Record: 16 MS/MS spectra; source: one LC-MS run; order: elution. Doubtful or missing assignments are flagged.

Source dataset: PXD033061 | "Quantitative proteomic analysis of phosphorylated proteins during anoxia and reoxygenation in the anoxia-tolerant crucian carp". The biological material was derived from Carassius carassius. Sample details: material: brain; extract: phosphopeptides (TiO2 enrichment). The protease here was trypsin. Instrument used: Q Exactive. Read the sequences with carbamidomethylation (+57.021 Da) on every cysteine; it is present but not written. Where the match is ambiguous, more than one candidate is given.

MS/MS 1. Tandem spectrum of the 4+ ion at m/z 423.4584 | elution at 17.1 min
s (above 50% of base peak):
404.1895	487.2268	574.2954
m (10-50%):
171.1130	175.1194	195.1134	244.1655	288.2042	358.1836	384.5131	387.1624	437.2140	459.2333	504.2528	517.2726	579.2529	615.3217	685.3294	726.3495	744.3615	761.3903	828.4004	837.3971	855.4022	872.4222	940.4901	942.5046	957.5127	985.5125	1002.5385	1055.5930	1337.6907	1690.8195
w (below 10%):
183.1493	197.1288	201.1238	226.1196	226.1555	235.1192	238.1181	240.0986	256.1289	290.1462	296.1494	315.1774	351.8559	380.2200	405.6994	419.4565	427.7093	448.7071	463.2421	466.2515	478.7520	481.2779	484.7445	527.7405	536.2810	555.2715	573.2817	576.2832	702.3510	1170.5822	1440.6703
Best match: unassigned

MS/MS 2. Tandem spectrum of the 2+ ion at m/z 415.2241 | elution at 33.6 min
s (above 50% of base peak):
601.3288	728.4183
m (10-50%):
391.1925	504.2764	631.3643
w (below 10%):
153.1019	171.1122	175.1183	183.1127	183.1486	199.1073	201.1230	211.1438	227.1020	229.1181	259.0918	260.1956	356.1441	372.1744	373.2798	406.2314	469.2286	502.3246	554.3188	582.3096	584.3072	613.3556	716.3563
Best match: LDPLSER
Estimated confidence: probable
Formula: C35H60N10O13
Monoisotopic mass: 828.4341 Da
Precursor mass error: -0.6 ppm
Matched intensity: 57%
Cleavages seen: 5 of 6
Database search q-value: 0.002
Fragment annotation:
601.3288 y5
504.2764 y4
391.1925 y3
183.1486 PL-CO internal
201.1230 a2
229.1181 b2
716.3563 y6
175.1183 y1
211.1438 PL internal
584.3072 y5-NH3

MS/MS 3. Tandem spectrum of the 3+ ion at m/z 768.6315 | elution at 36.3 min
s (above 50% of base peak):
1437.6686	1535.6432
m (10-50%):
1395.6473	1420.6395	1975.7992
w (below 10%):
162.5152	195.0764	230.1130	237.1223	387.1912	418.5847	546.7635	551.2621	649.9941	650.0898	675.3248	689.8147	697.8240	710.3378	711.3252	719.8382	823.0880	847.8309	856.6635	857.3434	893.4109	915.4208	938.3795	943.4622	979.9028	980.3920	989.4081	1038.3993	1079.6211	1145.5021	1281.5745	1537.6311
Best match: no peptide assigned

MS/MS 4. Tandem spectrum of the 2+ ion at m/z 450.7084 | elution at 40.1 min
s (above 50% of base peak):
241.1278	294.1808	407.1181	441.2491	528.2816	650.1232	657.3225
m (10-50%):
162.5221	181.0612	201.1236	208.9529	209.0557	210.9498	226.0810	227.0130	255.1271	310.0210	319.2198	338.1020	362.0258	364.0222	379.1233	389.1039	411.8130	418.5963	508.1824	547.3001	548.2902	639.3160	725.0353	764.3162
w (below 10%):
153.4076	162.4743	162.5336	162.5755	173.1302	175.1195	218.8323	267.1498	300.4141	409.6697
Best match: ENESFFK
Estimated confidence: favoured
Fragment annotation:
294.1808 y2
441.2491 y3
528.2816 y4
657.3225 y5
226.0810 b2-H2O
639.3160 y5-H2O

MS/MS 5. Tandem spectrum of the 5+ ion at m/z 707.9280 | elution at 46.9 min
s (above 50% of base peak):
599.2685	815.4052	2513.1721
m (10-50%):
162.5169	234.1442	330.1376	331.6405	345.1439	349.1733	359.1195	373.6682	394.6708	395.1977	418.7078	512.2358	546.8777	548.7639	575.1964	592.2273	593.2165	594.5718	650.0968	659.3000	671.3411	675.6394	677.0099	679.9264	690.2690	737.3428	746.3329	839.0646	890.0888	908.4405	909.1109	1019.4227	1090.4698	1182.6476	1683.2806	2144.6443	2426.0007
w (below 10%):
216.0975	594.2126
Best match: QPCH[Oxidation]APPLTSGTMKVVSTGGHDLESGEFSYDSK
Estimated confidence: outside chance
Next best: QPCHAPPLTSGTM[Oxidation]KVVSTGGHDLESGEFSYDSK [outside chance]; QP[Oxidation]CHAPPLTSGTMKVVSTGGHDLESGEFSYDSK [outside chance]
Too few site-determining ions to place the modification firmly.
Fragment annotation for the first candidate:
599.2685 y5
234.1442 y2
690.2690 b6-NH3
593.2165 b5-NH3
592.2273 b5-H2O
746.3329 y6
1019.4227 y9
512.2358 y4
345.1439 b6-H2O++
349.1733 y3
373.6682 y6++
216.0975 TGG internal

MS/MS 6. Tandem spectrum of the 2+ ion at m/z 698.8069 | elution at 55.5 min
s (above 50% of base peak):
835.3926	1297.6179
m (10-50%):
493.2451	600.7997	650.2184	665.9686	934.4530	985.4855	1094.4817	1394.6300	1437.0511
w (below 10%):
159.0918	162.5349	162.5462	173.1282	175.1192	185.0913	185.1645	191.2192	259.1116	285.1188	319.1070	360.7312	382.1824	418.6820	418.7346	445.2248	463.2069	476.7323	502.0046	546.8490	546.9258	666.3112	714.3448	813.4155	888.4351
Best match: GSSACVWSVCGAR
Estimated confidence: probable
Formula: C56H89N19O19S2
Monoisotopic mass: 1395.6024 Da
Precursor mass error: -2.2 ppm
Matched intensity: 32%
Cleavages seen: 5 of 12
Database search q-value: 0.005
Fragment annotation:
835.3926 y7
1094.4817 y9
934.4530 y8
285.1188 b4-H2O
463.2069 y4
159.0918 imm W
175.1192 y1
319.1070 SAC internal

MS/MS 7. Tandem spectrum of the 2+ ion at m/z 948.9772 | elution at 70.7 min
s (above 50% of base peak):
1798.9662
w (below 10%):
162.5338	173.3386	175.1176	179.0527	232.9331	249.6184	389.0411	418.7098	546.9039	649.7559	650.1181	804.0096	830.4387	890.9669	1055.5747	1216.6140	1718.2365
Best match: no confident match

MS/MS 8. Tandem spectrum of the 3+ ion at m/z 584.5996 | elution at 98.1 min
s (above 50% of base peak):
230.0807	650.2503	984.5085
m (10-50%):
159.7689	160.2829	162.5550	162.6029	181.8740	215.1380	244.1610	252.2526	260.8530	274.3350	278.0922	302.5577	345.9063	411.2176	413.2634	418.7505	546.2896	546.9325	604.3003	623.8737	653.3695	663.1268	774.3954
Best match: no peptide assigned

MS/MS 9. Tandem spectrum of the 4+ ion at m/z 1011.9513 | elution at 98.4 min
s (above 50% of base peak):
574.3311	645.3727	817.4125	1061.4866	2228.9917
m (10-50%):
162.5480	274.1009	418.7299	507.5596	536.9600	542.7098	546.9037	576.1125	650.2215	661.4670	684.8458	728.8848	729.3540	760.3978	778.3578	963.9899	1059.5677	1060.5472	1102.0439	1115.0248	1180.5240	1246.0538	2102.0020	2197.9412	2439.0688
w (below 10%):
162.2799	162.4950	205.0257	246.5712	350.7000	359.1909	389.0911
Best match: no reliable match

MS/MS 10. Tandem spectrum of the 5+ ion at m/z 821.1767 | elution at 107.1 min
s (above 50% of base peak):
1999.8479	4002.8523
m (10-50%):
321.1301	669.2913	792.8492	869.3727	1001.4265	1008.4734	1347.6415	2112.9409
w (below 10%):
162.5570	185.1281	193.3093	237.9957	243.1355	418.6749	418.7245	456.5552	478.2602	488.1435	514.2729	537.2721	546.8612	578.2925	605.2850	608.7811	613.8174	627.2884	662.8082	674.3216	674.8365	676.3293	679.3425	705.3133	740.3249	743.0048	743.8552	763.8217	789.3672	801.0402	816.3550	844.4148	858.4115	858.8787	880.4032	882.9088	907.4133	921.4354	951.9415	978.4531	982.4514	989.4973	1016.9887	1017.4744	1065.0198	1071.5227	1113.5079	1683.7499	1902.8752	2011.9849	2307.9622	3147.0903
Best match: unassigned

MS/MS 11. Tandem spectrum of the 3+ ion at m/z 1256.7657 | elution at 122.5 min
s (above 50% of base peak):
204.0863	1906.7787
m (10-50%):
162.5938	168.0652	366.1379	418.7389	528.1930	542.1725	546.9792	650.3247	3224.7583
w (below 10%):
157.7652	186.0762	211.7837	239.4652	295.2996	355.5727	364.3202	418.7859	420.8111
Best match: unassigned

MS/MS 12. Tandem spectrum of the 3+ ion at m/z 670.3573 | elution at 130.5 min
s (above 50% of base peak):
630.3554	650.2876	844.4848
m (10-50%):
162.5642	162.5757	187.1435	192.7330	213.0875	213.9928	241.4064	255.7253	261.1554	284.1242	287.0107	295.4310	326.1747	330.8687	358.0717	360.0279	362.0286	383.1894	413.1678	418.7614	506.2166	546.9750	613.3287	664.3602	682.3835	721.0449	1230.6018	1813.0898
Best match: GPLDVTVPDAEATIQQLNK
Estimated confidence: probable
Formula: C87H145N23O31
Monoisotopic mass: 2008.0477 Da
Precursor mass error: +1.2 ppm
Matched intensity: 38%
Cleavages seen: 5 of 18
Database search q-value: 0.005
Fragment annotation:
630.3554 y5
844.4848 y7
284.1242 PDA internal
613.3287 y5-NH3
664.3602 precursor-H2O+++
413.1678 PDAE internal
682.3835 b7
383.1894 b4
261.1554 y2

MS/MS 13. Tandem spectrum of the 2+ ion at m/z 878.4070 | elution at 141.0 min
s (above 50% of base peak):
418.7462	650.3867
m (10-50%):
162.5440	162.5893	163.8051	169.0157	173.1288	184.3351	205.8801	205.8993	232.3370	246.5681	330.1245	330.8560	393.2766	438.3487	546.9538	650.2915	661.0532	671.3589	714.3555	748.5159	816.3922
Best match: not identified

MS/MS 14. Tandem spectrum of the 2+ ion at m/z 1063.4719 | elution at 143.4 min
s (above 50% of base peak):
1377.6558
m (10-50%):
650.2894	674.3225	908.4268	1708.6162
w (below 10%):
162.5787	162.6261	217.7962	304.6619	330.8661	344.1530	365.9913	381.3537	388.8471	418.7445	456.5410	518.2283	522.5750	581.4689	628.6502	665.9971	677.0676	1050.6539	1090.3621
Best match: EFDLDEPADVSSFPWSER
Estimated confidence: uncertain
Fragment annotation:
1377.6558 y12
674.3225 y5
908.4268 y7

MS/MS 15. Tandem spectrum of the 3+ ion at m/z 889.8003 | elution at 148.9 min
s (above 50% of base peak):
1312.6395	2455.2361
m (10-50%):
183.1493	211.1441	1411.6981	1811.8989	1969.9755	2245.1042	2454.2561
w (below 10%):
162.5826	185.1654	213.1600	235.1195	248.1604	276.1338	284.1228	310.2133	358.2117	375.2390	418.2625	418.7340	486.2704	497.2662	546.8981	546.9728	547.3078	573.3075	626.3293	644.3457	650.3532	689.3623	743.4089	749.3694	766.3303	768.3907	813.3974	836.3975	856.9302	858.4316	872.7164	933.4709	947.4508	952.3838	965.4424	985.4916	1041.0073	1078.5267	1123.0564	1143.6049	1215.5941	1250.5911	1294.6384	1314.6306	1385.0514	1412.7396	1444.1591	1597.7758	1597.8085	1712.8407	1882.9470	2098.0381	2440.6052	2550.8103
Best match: unassigned

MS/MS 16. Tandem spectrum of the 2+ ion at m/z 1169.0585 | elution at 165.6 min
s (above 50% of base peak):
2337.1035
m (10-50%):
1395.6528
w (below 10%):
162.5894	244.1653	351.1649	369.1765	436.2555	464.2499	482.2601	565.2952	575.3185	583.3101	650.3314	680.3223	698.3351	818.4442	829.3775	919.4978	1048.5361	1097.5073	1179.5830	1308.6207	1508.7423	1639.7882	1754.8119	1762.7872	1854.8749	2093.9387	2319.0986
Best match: [Gln->pyro-Glu]-QM[Oxidation]QHLCISERLPFSHTEPK
Estimated confidence: uncertain
Fragment annotation:
2337.1035 precursor
1395.6528 b11
1639.7882 b13
698.3351 y6
2093.9387 b17
244.1653 y2